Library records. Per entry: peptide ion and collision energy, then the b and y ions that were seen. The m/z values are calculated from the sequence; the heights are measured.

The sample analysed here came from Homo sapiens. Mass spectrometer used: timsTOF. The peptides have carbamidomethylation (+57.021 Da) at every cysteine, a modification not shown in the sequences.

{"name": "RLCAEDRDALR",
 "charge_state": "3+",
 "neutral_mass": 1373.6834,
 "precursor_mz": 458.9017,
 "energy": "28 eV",
 "peak_mz": [270.192, 288.203, 315.688, 359.240, 373.201, 430.223, 437.723, 474.267, 501.260, 508.733, 544.251, 553.256, 600.793, 609.798, 630.303, 745.330],
 "intensity": [61, 42, 100, 80, 96, 41, 66, 65, 42, 97, 96, 60, 56, 89, 44, 36],
 "ion": ["b_2", "y_2", "y_5(2+)", "y_3", "y_6(2+)", "b_3", "y_7(2+)", "y_4", "b_4", "b_8(2+)", "b_9(2+)", "y_9(2+)", "b_10(2+)", "y_10(2+)", "b_5", "b_6"]}

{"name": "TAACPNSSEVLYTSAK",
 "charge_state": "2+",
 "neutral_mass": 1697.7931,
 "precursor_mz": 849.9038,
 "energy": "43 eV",
 "peak_mz": [404.160, 406.230, 569.293, 682.377, 702.288, 781.445, 1084.552, 1295.648],
 "intensity": [30, 35, 43, 49, 20, 100, 20, 30],
 "ion": ["b_4", "y_4", "y_5", "y_6", "b_7", "y_7", "y_10", "y_12"]}

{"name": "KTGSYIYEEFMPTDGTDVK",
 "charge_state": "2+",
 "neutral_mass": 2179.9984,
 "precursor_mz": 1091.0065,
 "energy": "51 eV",
 "peak_mz": [537.267, 634.304, 650.351, 832.405, 1071.499, 1531.662],
 "intensity": [33, 56, 80, 100, 54, 30],
 "ion": ["b_5", "y_6", "b_6", "y_8", "b_9", "y_13"]}

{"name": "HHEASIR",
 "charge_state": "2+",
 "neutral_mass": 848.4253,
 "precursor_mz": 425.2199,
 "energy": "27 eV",
 "peak_mz": [446.272, 562.237, 575.315, 675.321, 712.374],
 "intensity": [36, 62, 92, 89, 100],
 "ion": ["y_4", "b_5", "y_5", "b_6", "y_6"]}

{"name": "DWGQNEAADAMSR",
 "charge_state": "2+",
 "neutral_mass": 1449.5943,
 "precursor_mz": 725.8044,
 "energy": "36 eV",
 "peak_mz": [262.151, 302.114, 359.135, 393.191, 464.229, 487.194, 579.255, 650.293, 721.330, 730.279, 801.316, 850.372, 872.353, 964.415, 1058.417, 1149.495],
 "intensity": [65, 78, 49, 33, 68, 52, 34, 41, 100, 47, 8, 60, 18, 82, 53, 52],
 "ion": ["y_2", "b_2", "b_3", "y_3", "y_4", "b_4", "y_5", "y_6", "y_7", "b_6", "b_7", "y_8", "b_8", "y_9", "b_10", "y_11"]}

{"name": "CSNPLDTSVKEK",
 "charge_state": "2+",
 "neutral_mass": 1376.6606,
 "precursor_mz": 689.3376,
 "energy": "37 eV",
 "peak_mz": [503.319, 590.351, 691.398, 806.425, 974.425, 1016.562],
 "intensity": [100, 73, 28, 58, 46, 55],
 "ion": ["y_4", "y_5", "y_6", "y_7", "b_9", "y_9"]}

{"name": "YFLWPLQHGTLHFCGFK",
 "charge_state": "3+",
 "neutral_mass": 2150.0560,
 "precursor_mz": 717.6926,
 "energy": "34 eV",
 "peak_mz": [311.139, 424.223, 511.233, 602.290, 610.302, 658.302, 666.319, 722.861, 771.388, 795.361, 864.427, 920.969, 994.504, 1066.514, 1203.573],
 "intensity": [27, 67, 35, 39, 42, 20, 37, 37, 100, 8, 26, 53, 30, 37, 27],
 "ion": ["b_2", "b_3", "y_4", "y_10(2+)", "b_4", "y_5", "y_11(2+)", "y_12(2+)", "y_13(2+)", "y_6", "y_14(2+)", "y_15(2+)", "y_16(2+)", "y_9", "y_10"]}